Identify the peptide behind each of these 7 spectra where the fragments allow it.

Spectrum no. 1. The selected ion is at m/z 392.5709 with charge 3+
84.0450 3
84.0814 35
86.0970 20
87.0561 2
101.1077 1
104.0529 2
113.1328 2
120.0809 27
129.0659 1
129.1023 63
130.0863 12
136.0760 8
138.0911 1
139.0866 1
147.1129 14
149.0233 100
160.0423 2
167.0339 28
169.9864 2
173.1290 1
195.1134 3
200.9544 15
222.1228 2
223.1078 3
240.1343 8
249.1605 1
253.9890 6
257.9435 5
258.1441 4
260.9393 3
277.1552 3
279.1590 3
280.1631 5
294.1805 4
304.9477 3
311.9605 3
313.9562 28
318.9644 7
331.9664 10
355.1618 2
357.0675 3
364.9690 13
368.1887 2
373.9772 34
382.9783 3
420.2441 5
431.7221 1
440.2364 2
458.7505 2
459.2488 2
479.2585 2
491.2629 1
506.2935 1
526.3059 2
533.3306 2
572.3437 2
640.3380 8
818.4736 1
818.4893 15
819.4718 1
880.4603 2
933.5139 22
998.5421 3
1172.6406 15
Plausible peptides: {"KSVVTGAISSVK": 0.90}
Formula: C51H94N14O17
Monoisotopic mass: 1174.6921 Da
Backbone bonds with an ion: 4 of 11
Protein match: TonB-linked outer membrane protein, SusC/RagA family (SAMN05444388_101374, A0A1M5GE35)
Residues: 115-126
Organism: Flavobacterium johnsoniae
Fragment matches:
84.0450 3 n/a
84.0814 35 Imm-K-NH3
86.0970 20 Imm-L/I
87.0561 2 n/a
101.1077 1 a(1)
104.0529 2 n/a
113.1328 2 n/a
120.0809 27 n/a
129.0659 1 n/a
129.1023 63 y(1)-H2O
130.0863 12 y(1)-NH3
136.0760 8 n/a
138.0911 1 n/a
139.0866 1 n/a
147.1129 14 y(1)
149.0233 100 n/a
160.0423 2 n/a
167.0339 28 n/a
169.9864 2 n/a
173.1290 1 n/a
195.1134 3 n/a
200.9544 15 n/a
222.1228 2 n/a
223.1078 3 n/a
240.1343 8 n/a
249.1605 1 b(5)-H2O^2+
253.9890 6 n/a
257.9435 5 n/a
258.1441 4 n/a
260.9393 3 n/a
277.1552 3 n/a
279.1590 3 n/a
280.1631 5 n/a
294.1805 4 n/a
304.9477 3 n/a
311.9605 3 n/a
313.9562 28 n/a
318.9644 7 n/a
331.9664 10 n/a
355.1618 2 n/a
357.0675 3 n/a
364.9690 13 n/a
368.1887 2 n/a
373.9772 34 n/a
382.9783 3 n/a
420.2441 5 y(4)
431.7221 1 n/a
440.2364 2 n/a
458.7505 2 n/a
459.2488 2 n/a
479.2585 2 n/a
491.2629 1 n/a
506.2935 1 b(11)-H2O^2+
526.3059 2 n/a
533.3306 2 y(5)
572.3437 2 b(6)
640.3380 8 n/a
818.4736 1 n/a
818.4893 15 n/a
819.4718 1 n/a
880.4603 2 n/a
933.5139 22 n/a
998.5421 3 n/a
1172.6406 15 n/a

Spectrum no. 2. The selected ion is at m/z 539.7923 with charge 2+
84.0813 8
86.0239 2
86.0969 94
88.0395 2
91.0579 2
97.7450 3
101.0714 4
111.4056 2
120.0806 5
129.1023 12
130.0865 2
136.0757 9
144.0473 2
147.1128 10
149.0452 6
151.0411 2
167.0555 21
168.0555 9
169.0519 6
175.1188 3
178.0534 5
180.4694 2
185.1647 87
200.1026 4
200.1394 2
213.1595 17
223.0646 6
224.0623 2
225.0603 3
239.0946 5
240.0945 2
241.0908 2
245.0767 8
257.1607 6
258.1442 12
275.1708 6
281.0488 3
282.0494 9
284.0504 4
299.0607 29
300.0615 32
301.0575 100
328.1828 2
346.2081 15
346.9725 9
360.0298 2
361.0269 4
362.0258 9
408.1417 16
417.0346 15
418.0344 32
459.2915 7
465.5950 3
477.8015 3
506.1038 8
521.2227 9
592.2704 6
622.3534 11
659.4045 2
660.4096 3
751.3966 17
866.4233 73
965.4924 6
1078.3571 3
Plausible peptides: {"LVDEYLAQK": 0.99}
Formula: C49H79N11O16
Monoisotopic mass: 1077.5706 Da
Backbone bonds with an ion: 8 of 8
Fragment matches:
84.0813 8 Imm-K-NH3
86.0239 2 n/a
86.0969 94 Imm-L/I
88.0395 2 Imm-D
91.0579 2 n/a
97.7450 3 n/a
101.0714 4 Imm-Q
111.4056 2 n/a
120.0806 5 n/a
129.1023 12 y(1)-H2O
130.0865 2 y(1)-NH3
136.0757 9 Imm-Y
144.0473 2 n/a
147.1128 10 y(1)
149.0452 6 n/a
151.0411 2 n/a
167.0555 21 n/a
168.0555 9 n/a
169.0519 6 n/a
175.1188 3 n/a
178.0534 5 n/a
180.4694 2 n/a
185.1647 87 a(2)
200.1026 4 int. AQ
200.1394 2 n/a
213.1595 17 b(2)
223.0646 6 n/a
224.0623 2 n/a
225.0603 3 n/a
239.0946 5 n/a
240.0945 2 n/a
241.0908 2 n/a
245.0767 8 int. DE
257.1607 6 y(2)-H2O
258.1442 12 y(2)-NH3
275.1708 6 y(2)
281.0488 3 n/a
282.0494 9 n/a
284.0504 4 n/a
299.0607 29 n/a
300.0615 32 n/a
301.0575 100 n/a
328.1828 2 b(3)
346.2081 15 y(3)
346.9725 9 n/a
360.0298 2 n/a
361.0269 4 n/a
362.0258 9 n/a
408.1417 16 int. DEY
417.0346 15 n/a
418.0344 32 n/a
459.2915 7 y(4)
465.5950 3 n/a
477.8015 3 n/a
506.1038 8 n/a
521.2227 9 int. DEYL
592.2704 6 n/a
622.3534 11 y(5)
659.4045 2 n/a
660.4096 3 n/a
751.3966 17 y(6)
866.4233 73 y(7)
965.4924 6 y(8)
1078.3571 3 n/a

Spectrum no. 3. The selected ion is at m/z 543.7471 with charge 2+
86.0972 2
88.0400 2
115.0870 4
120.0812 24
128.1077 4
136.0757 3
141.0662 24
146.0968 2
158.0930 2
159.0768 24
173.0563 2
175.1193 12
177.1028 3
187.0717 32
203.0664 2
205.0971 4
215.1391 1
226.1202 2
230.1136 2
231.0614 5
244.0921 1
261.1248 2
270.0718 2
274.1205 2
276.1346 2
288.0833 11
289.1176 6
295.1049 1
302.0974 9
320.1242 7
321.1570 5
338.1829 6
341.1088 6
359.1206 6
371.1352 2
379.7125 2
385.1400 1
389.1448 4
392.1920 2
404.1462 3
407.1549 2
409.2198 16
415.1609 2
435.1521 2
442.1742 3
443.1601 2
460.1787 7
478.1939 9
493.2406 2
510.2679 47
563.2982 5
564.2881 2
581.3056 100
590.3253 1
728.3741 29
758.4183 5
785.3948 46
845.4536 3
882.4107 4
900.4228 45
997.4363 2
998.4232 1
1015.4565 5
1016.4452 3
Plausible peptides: {"ADDGFATAYR": 0.99}
Formula: C47H67N13O17
Monoisotopic mass: 1085.4778 Da
Backbone bonds with an ion: 9 of 9
Fragment matches:
86.0972 2 n/a
88.0400 2 Imm-D
115.0870 4 n/a
120.0812 24 Imm-F
128.1077 4 n/a
136.0757 3 Imm-Y
141.0662 24 n/a
146.0968 2 n/a
158.0930 2 y(1)-NH3
159.0768 24 a(2)
173.0563 2 int. DG
175.1193 12 y(1)
177.1028 3 int. GF-CO
187.0717 32 b(2)
203.0664 2 int. DD-CO
205.0971 4 int. GF
215.1391 1 n/a
226.1202 2 n/a
230.1136 2 n/a
231.0614 5 int. DD
244.0921 1 n/a
261.1248 2 n/a
270.0718 2 n/a
274.1205 2 n/a
276.1346 2 int. GFA
288.0833 11 int. DDG
289.1176 6 n/a
295.1049 1 n/a
302.0974 9 b(3)
320.1242 7 int. DGF
321.1570 5 y(2)-NH3
338.1829 6 y(2)
341.1088 6 b(4)-H2O
359.1206 6 b(4)
371.1352 2 n/a
379.7125 2 n/a
385.1400 1 n/a
389.1448 4 n/a
392.1920 2 y(3)-NH3
404.1462 3 n/a
407.1549 2 n/a
409.2198 16 y(3)
415.1609 2 n/a
435.1521 2 int. DDGF
442.1742 3 n/a
443.1601 2 n/a
460.1787 7 n/a
478.1939 9 n/a
493.2406 2 y(4)-NH3
510.2679 47 y(4)
563.2982 5 y(5)-H2O
564.2881 2 n/a
581.3056 100 y(5)
590.3253 1 n/a
728.3741 29 y(6)
758.4183 5 n/a
785.3948 46 y(7)
845.4536 3 n/a
882.4107 4 y(8)-H2O
900.4228 45 y(8)
997.4363 2 y(9)-H2O
998.4232 1 y(9)-NH3
1015.4565 5 y(9)
1016.4452 3 n/a

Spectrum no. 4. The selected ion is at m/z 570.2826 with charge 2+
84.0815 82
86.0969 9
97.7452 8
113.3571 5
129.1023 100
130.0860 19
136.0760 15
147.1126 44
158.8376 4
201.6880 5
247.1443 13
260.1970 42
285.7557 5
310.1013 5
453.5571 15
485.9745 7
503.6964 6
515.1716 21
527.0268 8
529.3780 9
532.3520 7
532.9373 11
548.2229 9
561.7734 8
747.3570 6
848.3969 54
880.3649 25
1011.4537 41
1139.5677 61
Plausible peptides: {"KYTENEDIK": 0.99}
Formula: C49H78N12O19
Monoisotopic mass: 1138.5506 Da
Backbone bonds with an ion: 5 of 8
Protein match: YaiO beta-barrel domain-containing protein (Fjoh_3923, A5FCY8)
Residues: 53-61
Organism: Flavobacterium johnsoniae
Fragment matches:
84.0815 82 Imm-K-NH3
86.0969 9 Imm-L/I
97.7452 8 n/a
113.3571 5 n/a
129.1023 100 y(1)-H2O
130.0860 19 y(1)-NH3
136.0760 15 Imm-Y
147.1126 44 y(1)
158.8376 4 n/a
201.6880 5 n/a
247.1443 13 n/a
260.1970 42 y(2)
285.7557 5 n/a
310.1013 5 n/a
453.5571 15 n/a
485.9745 7 n/a
503.6964 6 n/a
515.1716 21 n/a
527.0268 8 n/a
529.3780 9 n/a
532.3520 7 n/a
532.9373 11 n/a
548.2229 9 n/a
561.7734 8 p-NH3^2+
747.3570 6 y(6)
848.3969 54 y(7)
880.3649 25 b(7)
1011.4537 41 y(8)
1139.5677 61 n/a

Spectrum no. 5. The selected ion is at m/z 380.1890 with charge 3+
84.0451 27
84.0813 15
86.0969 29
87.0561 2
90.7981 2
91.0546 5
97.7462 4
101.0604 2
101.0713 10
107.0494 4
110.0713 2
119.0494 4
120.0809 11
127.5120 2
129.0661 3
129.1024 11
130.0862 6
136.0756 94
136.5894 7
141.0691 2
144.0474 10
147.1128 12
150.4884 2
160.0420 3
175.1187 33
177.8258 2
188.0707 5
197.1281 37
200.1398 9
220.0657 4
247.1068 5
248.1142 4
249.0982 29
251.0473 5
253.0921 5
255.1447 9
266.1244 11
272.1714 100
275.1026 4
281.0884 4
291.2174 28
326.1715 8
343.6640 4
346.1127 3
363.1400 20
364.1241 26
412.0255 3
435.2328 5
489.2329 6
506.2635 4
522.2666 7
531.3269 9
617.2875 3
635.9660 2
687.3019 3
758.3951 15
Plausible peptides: {"LENFEFSPR": 0.80, "something else": 0.20}
Fragment matches:
84.0451 27 Imm-E-H2O
84.0813 15 n/a
86.0969 29 Imm-L/I
87.0561 2 Imm-N
90.7981 2 n/a
91.0546 5 n/a
97.7462 4 n/a
101.0604 2 n/a
101.0713 10 n/a
107.0494 4 n/a
110.0713 2 n/a
119.0494 4 n/a
120.0809 11 Imm-F
127.5120 2 n/a
129.0661 3 n/a
129.1024 11 n/a
130.0862 6 n/a
136.0756 94 n/a
136.5894 7 y(2)^2+
141.0691 2 n/a
144.0474 10 n/a
147.1128 12 n/a
150.4884 2 n/a
160.0420 3 n/a
175.1187 33 y(1)
177.8258 2 n/a
188.0707 5 n/a
197.1281 37 n/a
200.1398 9 n/a
220.0657 4 n/a
247.1068 5 n/a
248.1142 4 n/a
249.0982 29 n/a
251.0473 5 n/a
253.0921 5 n/a
255.1447 9 y(2)-NH3
266.1244 11 n/a
272.1714 100 y(2)
275.1026 4 n/a
281.0884 4 n/a
291.2174 28 n/a
326.1715 8 n/a
343.6640 4 n/a
346.1127 3 n/a
363.1400 20 n/a
364.1241 26 n/a
412.0255 3 n/a
435.2328 5 n/a
489.2329 6 n/a
506.2635 4 y(4)
522.2666 7 n/a
531.3269 9 n/a
617.2875 3 n/a
635.9660 2 n/a
687.3019 3 n/a
758.3951 15 n/a

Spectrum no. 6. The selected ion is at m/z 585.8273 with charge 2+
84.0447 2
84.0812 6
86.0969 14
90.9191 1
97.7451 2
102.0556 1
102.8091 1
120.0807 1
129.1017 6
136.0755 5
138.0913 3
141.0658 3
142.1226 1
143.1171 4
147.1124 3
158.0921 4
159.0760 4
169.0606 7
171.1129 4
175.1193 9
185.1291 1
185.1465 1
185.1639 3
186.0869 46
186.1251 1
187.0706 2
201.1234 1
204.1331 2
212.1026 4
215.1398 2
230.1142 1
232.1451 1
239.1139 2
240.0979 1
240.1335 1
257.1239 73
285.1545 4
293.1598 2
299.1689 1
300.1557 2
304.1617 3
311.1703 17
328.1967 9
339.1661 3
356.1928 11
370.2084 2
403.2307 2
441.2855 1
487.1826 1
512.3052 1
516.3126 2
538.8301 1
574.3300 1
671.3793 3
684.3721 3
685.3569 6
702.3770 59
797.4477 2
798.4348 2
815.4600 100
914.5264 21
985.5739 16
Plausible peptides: {"IANGLDGLLER": 0.99}
Formula: C50H87N15O17
Monoisotopic mass: 1169.6404 Da
Backbone bonds with an ion: 6 of 10
Protein match: DUF4407 domain-containing protein (Fjoh_4849, A5FAC7)
Residues: 274-284
Organism: Flavobacterium johnsoniae
Fragment matches:
84.0447 2 Imm-E-H2O
84.0812 6 n/a
86.0969 14 Imm-L/I
90.9191 1 n/a
97.7451 2 n/a
102.0556 1 Imm-E
102.8091 1 n/a
120.0807 1 n/a
129.1017 6 n/a
136.0755 5 n/a
138.0913 3 n/a
141.0658 3 n/a
142.1226 1 n/a
143.1171 4 int. GL-CO
147.1124 3 n/a
158.0921 4 y(1)-NH3
159.0760 4 n/a
169.0606 7 n/a
171.1129 4 int. GL
175.1193 9 y(1)
185.1291 1 b(2)
185.1465 1 n/a
185.1639 3 n/a
186.0869 46 int. AN
186.1251 1 n/a
187.0706 2 n/a
201.1234 1 n/a
204.1331 2 n/a
212.1026 4 n/a
215.1398 2 n/a
230.1142 1 n/a
232.1451 1 n/a
239.1139 2 n/a
240.0979 1 n/a
240.1335 1 n/a
257.1239 73 n/a
285.1545 4 int. NGL
293.1598 2 n/a
299.1689 1 b(3)
300.1557 2 n/a
304.1617 3 y(2)
311.1703 17 n/a
328.1967 9 a(4)
339.1661 3 b(4)-NH3
356.1928 11 b(4)
370.2084 2 n/a
403.2307 2 n/a
441.2855 1 n/a
487.1826 1 n/a
512.3052 1 n/a
516.3126 2 n/a
538.8301 1 n/a
574.3300 1 n/a
671.3793 3 n/a
684.3721 3 y(6)-H2O
685.3569 6 y(6)-NH3
702.3770 59 y(6)
797.4477 2 y(7)-H2O
798.4348 2 y(7)-NH3
815.4600 100 y(7)
914.5264 21 n/a
985.5739 16 n/a

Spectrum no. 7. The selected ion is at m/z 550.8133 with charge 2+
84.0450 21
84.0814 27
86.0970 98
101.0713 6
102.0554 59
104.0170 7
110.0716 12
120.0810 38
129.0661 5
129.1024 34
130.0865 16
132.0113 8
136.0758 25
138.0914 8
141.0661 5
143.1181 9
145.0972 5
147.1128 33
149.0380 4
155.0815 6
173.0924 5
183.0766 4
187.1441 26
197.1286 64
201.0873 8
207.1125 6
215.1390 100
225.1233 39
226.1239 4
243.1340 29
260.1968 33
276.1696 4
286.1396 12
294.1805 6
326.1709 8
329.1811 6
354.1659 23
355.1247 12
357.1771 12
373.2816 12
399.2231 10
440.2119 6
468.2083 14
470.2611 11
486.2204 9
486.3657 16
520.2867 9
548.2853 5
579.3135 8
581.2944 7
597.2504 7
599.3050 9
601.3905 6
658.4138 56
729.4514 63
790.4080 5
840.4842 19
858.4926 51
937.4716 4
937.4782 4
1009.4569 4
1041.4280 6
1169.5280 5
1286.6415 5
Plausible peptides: {"ELEAGDLILK": 0.99}
Formula: C49H85N11O17
Monoisotopic mass: 1099.6125 Da
Backbone bonds with an ion: 8 of 9
Protein match: Carboxyl-terminal processing protease (SAMN05444388_101511, A0A1M5GQG6)
Residues: 297-306
Organism: Flavobacterium johnsoniae
Fragment matches:
84.0450 21 Imm-E-H2O
84.0814 27 Imm-K-NH3
86.0970 98 Imm-L/I
101.0713 6 int. AG-CO
102.0554 59 a(1)
104.0170 7 n/a
110.0716 12 n/a
120.0810 38 n/a
129.0661 5 int. AG
129.1024 34 y(1)-H2O
130.0865 16 y(1)-NH3
132.0113 8 n/a
136.0758 25 n/a
138.0914 8 n/a
141.0661 5 n/a
143.1181 9 n/a
145.0972 5 n/a
147.1128 33 y(1)
149.0380 4 n/a
155.0815 6 n/a
173.0924 5 int. EA-CO
183.0766 4 int. EA-H2O
187.1441 26 n/a
197.1286 64 n/a
201.0873 8 int. EA
207.1125 6 n/a
215.1390 100 a(2)
225.1233 39 b(2)-H2O
226.1239 4 b(2)-H2O M+1
243.1340 29 b(2)
260.1968 33 y(2)
276.1696 4 n/a
286.1396 12 int. GDL
294.1805 6 n/a
326.1709 8 n/a
329.1811 6 n/a
354.1659 23 b(3)-H2O
355.1247 12 n/a
357.1771 12 int. AGDL
373.2816 12 y(3)
399.2231 10 int. GDLI
440.2119 6 n/a
468.2083 14 n/a
470.2611 11 n/a
486.2204 9 n/a
486.3657 16 y(4)
520.2867 9 n/a
548.2853 5 n/a
579.3135 8 n/a
581.2944 7 n/a
597.2504 7 b(6)-H2O
599.3050 9 n/a
601.3905 6 y(5)
658.4138 56 y(6)
729.4514 63 y(7)
790.4080 5 n/a
840.4842 19 y(8)-H2O
858.4926 51 y(8)
937.4716 4 n/a
937.4782 4 n/a
1009.4569 4 n/a
1041.4280 6 n/a
1169.5280 5 n/a
1286.6415 5 n/a

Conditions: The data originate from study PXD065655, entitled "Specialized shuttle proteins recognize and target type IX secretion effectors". Sample origin: Flavobacterium johnsoniae. Proteins were digested with trypsin. Spectra from Q Exactive Plus. Charge deconvolution was applied to those fragments whose charge was readable.